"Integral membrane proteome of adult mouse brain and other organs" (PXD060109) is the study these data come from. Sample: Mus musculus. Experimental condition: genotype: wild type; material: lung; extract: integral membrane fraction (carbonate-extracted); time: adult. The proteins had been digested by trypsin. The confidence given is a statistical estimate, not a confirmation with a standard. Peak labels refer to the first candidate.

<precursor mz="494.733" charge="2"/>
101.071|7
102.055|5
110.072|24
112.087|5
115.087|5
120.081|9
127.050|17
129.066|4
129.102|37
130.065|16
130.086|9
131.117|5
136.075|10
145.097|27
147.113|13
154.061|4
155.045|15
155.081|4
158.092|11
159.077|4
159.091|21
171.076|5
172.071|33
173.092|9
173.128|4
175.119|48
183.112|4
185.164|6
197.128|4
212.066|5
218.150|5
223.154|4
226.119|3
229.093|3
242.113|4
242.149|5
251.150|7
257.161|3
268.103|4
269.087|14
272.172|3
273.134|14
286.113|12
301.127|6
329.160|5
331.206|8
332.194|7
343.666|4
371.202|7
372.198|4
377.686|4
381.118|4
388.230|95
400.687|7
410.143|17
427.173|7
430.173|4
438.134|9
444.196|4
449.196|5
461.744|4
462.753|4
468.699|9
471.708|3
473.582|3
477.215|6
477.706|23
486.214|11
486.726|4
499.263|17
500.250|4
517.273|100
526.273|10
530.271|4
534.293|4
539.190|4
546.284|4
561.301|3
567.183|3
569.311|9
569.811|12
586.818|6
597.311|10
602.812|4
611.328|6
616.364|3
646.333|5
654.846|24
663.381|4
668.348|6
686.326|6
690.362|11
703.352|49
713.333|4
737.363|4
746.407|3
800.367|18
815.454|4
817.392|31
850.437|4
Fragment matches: y1 = 175.119 | y3 = 331.206 | y4 = 388.230 | y5 = 517.273 | y6 = 703.352 | y7 = 817.392 | b2 = 172.071 | b3 = 286.113 | y1-NH3 = 158.092 | y2-NH3 = 257.161 | y4-NH3 = 371.202 | y5-H2O = 499.263 | y5-NH3 = 500.250 | y6-NH3 = 686.326 | y6-NH3(2+) = 343.666 | y7-NH3 = 800.367 | y7-NH3(2+) = 400.687 | b2-H2O = 154.061 | b2-NH3 = 155.045 | b3-H2O = 268.103 | b3-NH3 = 269.087 | p-NH3(2+) = 486.214 | NN internal = 229.093 | NW-CO internal = 273.134 | NW internal = 301.127 | NWE internal = 430.173 | imm(E) = 102.055 | imm(R-NH3) = 112.087 | imm(W) = 159.091
Proposed peptide: GNNWEGGVR
Est. probability: 99%
Alternative assignments: none
Formula: C41H61N15O14
Calculated mass: 987.4522 Da
Share of listed intensity explained: 51%
Protein match: Steryl-sulfatase (Sts, P50427)
Protein positions: 377-385
Organism: Mus musculus
Residues the ladder does not order: G1-N2, G7-V8